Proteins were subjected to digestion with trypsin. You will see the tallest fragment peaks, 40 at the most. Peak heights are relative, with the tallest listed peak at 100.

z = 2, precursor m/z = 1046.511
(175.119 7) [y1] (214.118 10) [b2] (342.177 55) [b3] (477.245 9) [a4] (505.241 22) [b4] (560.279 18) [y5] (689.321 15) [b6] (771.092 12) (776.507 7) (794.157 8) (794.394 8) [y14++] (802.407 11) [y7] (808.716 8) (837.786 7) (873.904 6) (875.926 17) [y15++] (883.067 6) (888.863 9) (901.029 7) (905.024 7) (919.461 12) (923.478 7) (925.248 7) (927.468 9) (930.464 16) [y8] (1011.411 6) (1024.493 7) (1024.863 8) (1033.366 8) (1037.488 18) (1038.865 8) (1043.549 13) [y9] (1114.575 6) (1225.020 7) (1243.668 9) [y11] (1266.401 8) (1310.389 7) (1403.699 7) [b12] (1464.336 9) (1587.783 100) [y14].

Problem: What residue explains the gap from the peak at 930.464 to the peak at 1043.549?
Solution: Gap of 113.085 observed, consistent with residue mass 113.084 for leucine or isoleucine (L/I).

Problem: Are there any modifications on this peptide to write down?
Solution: Yep: carbamidomethylation on C7.

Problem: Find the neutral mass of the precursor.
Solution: With 1.00728 as the proton mass, (m/z − 1.00728) × 2 = 2091.007 Da.

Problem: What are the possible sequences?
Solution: VNQYPSC(+57.02)SLLQLEGVNDR
Conf.: 0.99
Alternative assignments: none close